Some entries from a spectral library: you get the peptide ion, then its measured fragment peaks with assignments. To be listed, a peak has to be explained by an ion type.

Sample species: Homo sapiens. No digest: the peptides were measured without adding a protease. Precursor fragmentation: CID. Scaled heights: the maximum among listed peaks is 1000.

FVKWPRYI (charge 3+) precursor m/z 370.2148
mz=120.081 int=173 <immonium F>
mz=219.149 int=357 <a2>
mz=247.143 int=110 <b2>
mz=274.663 int=170 <y4(2+)>
mz=281.163 int=167 <b4(2+)>
mz=315.183 int=61 <int. KW>
mz=431.751 int=1000 <y6(2+)>
mz=481.285 int=755 <y7(2+)>
mz=489.273 int=170 <b7(2+)>
mz=548.318 int=255 <y4>
mz=734.405 int=123 <y5>
Posterior probability: 0.99

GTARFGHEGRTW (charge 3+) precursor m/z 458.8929
mz=355.180 int=263 <b7-H2O(2+)>
mz=364.185 int=1000 <b7(2+)>
mz=393.188 int=188 <y6(2+)>
mz=419.701 int=126 <b8-H2O(2+)>
mz=428.706 int=529 <b8(2+)>
mz=439.886 int=196 <y11(3+)>
mz=452.889 int=943 <precursor-H2O(3+)>
mz=519.269 int=701 <y4>
mz=573.280 int=75 <y9(2+)>
mz=590.306 int=155 <b6>
mz=608.802 int=820 <y10(2+)>
mz=648.310 int=959 <y5>
mz=650.322 int=76 <y11-H2O(2+)>
Posterior probability: 0.99

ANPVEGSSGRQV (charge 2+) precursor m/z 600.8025
mz=326.171 int=42 <int. PVE>
mz=382.205 int=46 <b4>
mz=459.261 int=54 <y4>
mz=494.220 int=57 <b5-NH3>
mz=499.251 int=56 <y10-H2O(2+)>
mz=508.262 int=1000 <y10(2+)>
mz=511.246 int=98 <b5>
mz=533.747 int=33 <b11-NH3(2+)>
mz=542.260 int=93 <b11(2+)>
mz=546.293 int=63 <y5>
mz=591.792 int=91 <precursor-H2O(2+)>
mz=592.291 int=203 <precursor-NH3(2+)>
mz=633.321 int=30 <y6>
mz=690.352 int=203 <y7>
mz=819.396 int=163 <y8>
mz=955.458 int=33 <b10>
mz=1015.513 int=88 <y10>
Posterior probability: 0.99

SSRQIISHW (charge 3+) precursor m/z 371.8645
mz=230.120 int=144 <b4(2+)>
mz=271.639 int=291 <y4(2+)>
mz=278.147 int=128 <b5-NH3(2+)>
mz=286.661 int=709 <b5(2+)>
mz=328.184 int=138 <y5(2+)>
mz=342.156 int=94 <y2>
mz=343.205 int=532 <b6(2+)>
mz=365.863 int=978 <precursor-H2O(3+)>
mz=429.187 int=1000 <y3>
mz=459.233 int=175 <b4>
mz=470.262 int=336 <y7(2+)>
mz=513.781 int=214 <y8(2+)>
mz=542.269 int=980 <y4>
mz=572.317 int=200 <b5>
Posterior probability: 0.99

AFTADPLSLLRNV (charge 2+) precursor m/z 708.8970
mz=388.227 int=385 <y3>
mz=488.211 int=205 <b5-H2O>
mz=501.309 int=358 <y4>
mz=506.220 int=263 <b5>
mz=599.837 int=256 <y11(2+)>
mz=614.393 int=130 <y5>
mz=650.353 int=124 <b12(2+)>
mz=699.890 int=654 <precursor-H2O(2+)>
mz=701.427 int=124 <y6>
mz=911.566 int=1000 <y8>
mz=916.464 int=157 <b9>
mz=1026.586 int=222 <y9>
mz=1029.545 int=230 <b10>
mz=1185.662 int=238 <b11>
Posterior probability: 0.99